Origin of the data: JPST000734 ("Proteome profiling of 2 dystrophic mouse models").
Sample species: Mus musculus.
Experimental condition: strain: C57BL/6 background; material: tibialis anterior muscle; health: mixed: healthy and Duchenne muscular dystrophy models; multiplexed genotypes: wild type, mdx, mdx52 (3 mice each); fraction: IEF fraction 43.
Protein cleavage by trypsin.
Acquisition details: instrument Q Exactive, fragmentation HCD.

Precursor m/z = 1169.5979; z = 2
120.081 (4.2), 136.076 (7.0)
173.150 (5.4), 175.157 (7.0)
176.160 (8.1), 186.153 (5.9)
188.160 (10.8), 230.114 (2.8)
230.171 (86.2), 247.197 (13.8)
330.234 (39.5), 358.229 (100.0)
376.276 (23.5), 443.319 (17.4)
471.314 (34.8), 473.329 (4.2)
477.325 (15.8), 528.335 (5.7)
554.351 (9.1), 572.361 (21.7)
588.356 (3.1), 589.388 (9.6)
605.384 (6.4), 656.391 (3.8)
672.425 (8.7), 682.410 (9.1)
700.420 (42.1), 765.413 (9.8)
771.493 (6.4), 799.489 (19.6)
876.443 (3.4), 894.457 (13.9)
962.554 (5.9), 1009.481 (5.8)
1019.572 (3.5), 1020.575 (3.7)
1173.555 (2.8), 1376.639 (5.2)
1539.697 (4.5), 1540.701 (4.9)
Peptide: [TMT6plex]-QITQVYGFYDEC[Carbamidomethyl]QTK[TMT6plex] 0.99
Molecular formula: C99[13C]8H162N22[15N]2O32S
Bonds covered: 13 of 14
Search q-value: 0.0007
Precursor neutral mass: 2337.181 Da
Order not shown by the fragments: F8-Y9
Explained peaks: 358.23 b1 | 230.17 intact tag | 700.42 b4 | 330.23 a1 | 471.31 b2 | 376.28 y1 | 572.36 b3 | 799.49 b5 | 443.32 a2 | 477.33 y2 | 894.46 y5 | 765.41 y4 | 682.41 b4-H2O | 554.35 b3-H2O | 672.43 a4 | 136.08 immonium Y | 771.49 a5 | 605.38 y3 | 962.55 b6 | 1009.48 y6 | 1376.64 y9 | 1540.70 y10 isotope | 1539.70 y10 | 120.08 immonium F | 1020.58 b7 isotope | 1019.57 b7 | 876.44 y5-H2O | 588.36 y3-NH3 | 230.11 int(TQ)